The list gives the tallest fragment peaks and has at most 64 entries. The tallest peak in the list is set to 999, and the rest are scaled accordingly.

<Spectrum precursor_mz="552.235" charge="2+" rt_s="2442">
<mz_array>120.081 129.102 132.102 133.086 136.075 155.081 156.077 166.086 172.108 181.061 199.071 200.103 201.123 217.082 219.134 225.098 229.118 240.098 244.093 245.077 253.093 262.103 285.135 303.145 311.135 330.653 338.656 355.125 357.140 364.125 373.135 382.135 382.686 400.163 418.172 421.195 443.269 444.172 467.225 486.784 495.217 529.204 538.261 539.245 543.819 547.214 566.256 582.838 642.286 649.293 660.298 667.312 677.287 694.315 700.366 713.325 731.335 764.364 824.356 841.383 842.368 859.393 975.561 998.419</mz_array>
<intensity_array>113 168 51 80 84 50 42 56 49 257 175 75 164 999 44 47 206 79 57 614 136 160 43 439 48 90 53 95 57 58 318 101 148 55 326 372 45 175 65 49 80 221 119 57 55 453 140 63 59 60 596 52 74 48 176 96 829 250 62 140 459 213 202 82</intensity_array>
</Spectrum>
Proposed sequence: DEQALEDHF
P(correct): 0.99
Source protein: RNA-binding protein 3 (RBM3, P98179) | Measured neutral mass: 1102.455 Da | Stretches of unproven order: D1-E2
Marked peaks: y1 (166.09) | y2 (303.15) | y3 (418.17) | y4 (547.21) | y5 (660.30) | y5²⁺ (330.65) | y6 (731.34) | y7 (859.39) | b2 (245.08) | b3 (373.14) | b4 (444.17) | y2-H2O (285.14) | y3-H2O (400.16) | y4-H2O (529.20) | y5-H2O (642.29) | y6-H2O (713.33) | y7-H2O (841.38) | y7-NH3 (842.37) | y7-H2O²⁺ (421.20) | b3-H2O (355.13) | b5-H2O (539.25) | a2 (217.08) | int QA-CO (172.11) | int QA (200.10) | int DH-CO (225.10) | int DH (253.09) | int EDH-H2O (364.13) | int EDH (382.14) | int LEDH (495.22) | immonium F (120.08)

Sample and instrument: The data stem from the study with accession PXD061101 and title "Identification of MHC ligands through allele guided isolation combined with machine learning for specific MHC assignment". The sample derives from Homo sapiens. Sample details: strain: LP-1; material: cell line MHC class I immunopeptides; extract: sequential acetonitrile elution (mix). The samples were not digested with a protease. Instrument and fragmentation method: Q Exactive, HCD.